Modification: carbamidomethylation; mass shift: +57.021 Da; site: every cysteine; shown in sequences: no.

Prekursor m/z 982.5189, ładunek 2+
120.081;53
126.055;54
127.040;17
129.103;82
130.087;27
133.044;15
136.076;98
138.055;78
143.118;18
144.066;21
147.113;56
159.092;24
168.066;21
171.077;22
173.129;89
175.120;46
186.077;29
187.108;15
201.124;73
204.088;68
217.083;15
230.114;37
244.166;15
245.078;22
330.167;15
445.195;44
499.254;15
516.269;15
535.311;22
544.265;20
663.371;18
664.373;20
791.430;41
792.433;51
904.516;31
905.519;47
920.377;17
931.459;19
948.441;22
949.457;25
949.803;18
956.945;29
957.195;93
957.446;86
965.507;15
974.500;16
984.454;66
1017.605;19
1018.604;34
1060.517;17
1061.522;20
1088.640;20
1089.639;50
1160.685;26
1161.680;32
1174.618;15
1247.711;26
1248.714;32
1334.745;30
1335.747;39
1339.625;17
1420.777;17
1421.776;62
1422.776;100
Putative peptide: SLEDVSSSAALIQQSTTVK
Probability: 99%
Alternatives: n/a
Monoisotopic mass: 1963.0110 Da | Precursor mass error: +6.3 ppm | From protein: Large ribosomal subunit protein uL6 (RpL9, Q5UAT1) | Protein positions: 148-166 | Observed mass: 1963.023 Da | Cleavage: one end was not made by the enzyme | Order not fixed by the main ion series: S1-L2, S6-A9, S15-V18
Ion assignments:
120.081;53 <?>
126.055;54 <?>
127.040;17 <?>
129.103;82 <y1-H2O>
130.087;27 <y1-NH3>
133.044;15 <?>
136.076;98 <?>
138.055;78 <?>
143.118;18 <?>
144.066;21 <?>
147.113;56 <y1>
159.092;24 <?>
168.066;21 <?>
171.077;22 <?>
173.129;89 <a2>
175.120;46 <?>
186.077;29 <?>
187.108;15 <?>
201.124;73 <b2>
204.088;68 <?>
217.083;15 <?>
230.114;37 <internal SAA>
244.166;15 <?>
245.078;22 <?>
330.167;15 <b3>
445.195;44 <b4>
499.254;15 <?>
516.269;15 <a5>
535.311;22 <y5>
544.265;20 <b5>
663.371;18 <y6>
664.373;20 <?>
791.430;41 <y7>
792.433;51 <?>
904.516;31 <y8>
905.519;47 <?>
920.377;17 <?>
931.459;19 <?>
948.441;22 <?>
949.457;25 <?>
949.803;18 <?>
956.945;29 <?>
957.195;93 <?>
957.446;86 <?>
965.507;15 <?>
974.500;16 <?>
984.454;66 <?>
1017.605;19 <y9>
1018.604;34 <?>
1060.517;17 <b11>
1061.522;20 <b11 13C>
1088.640;20 <y10>
1089.639;50 <?>
1160.685;26 <?>
1161.680;32 <?>
1174.618;15 <?>
1247.711;26 <?>
1248.714;32 <?>
1334.745;30 <?>
1335.747;39 <?>
1339.625;17 <?>
1420.777;17 <y14>
1421.776;62 <?>
1422.776;100 <?>

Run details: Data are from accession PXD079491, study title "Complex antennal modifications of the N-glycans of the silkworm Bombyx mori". Biological source: Bombyx mori. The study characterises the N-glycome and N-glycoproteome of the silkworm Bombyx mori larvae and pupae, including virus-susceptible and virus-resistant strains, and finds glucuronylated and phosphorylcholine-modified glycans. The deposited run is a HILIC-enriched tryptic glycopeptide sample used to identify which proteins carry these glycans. Conditions of this sample: extract: HILIC glycopeptide enrichment, trypsin in-solution digest. Digested with trypsin. Fragmentation was carried out by HCD, with Q Exactive HF as the instrument.